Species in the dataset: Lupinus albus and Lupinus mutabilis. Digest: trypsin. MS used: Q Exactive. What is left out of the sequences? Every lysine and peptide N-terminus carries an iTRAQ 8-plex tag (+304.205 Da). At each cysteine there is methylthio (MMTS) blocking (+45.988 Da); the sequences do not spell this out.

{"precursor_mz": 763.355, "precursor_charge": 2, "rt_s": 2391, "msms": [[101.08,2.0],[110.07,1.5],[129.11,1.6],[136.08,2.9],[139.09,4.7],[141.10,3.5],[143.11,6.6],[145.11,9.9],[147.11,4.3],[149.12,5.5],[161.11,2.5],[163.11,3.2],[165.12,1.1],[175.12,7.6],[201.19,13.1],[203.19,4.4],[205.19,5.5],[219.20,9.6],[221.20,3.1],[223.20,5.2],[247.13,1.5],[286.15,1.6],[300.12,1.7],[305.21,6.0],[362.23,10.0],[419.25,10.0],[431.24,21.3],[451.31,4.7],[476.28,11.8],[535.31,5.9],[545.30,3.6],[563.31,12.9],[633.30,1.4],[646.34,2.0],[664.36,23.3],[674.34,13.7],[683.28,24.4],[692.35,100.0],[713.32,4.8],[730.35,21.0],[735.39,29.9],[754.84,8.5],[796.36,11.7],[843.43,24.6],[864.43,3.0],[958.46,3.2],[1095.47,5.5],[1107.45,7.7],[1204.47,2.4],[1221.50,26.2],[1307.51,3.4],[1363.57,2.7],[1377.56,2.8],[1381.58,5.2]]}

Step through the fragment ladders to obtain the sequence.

Since the precursor at m/z 763.355 has charge 2+, its neutral mass is 1524.695 Da.

y series from the C-terminal end, starting value H2O + H+ (19.018):
y1 175.12: +156.10 = R
y3 431.24: +256.12 = a gap consistent with Q + Q
y5 633.30: +202.06 = a gap, perhaps A + M, or D + S
y6 730.35: +97.05 = P
y7 843.43: +113.08 = L/I
y8 958.46: +115.03 = D
y9 1107.45: +148.99 = C(+45.99)
Between the last y ion and the whole peptide (MH+): 418.25 = N with the terminal +304.21

Starting from a proton (1.007), the b series reads from the N-terminus:
b1 419.25: +418.24 = N with the terminal +304.21
b3 683.28: +264.03 = a gap, perhaps C(+45.99) + D
b4 796.36: +113.08 = L/I
b? 1095.47: +299.11 = an unread stretch
Delta (MH+ - H2O - last b): 412.22 = an unread stretch

The steps fix NCDLP[202.06][256.12]R, where a mass stands for residues that they leave open. Mass does not tell L from I, so L stands for either.

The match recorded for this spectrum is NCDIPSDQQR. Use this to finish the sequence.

202.06 Da is SD, whose residues add up to 202.059.
256.12 Da is QQ, whose residues add up to 256.117.
Calculated mass 1524.697 Da; observed 1524.695 Da.

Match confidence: 99%
Annotation: {"y1": 175.12, "y2-17": 286.15, "cleaved tag": 305.21, "b1": 419.25, "y3": 431.24, "y5": 633.30, "b3": 683.28, "y6-17": 713.32, "y6": 730.35, "precursor-17(2+)": 754.84, "b4": 796.36, "y7": 843.43, "y8": 958.46, "b7": 1095.47, "y9": 1107.45}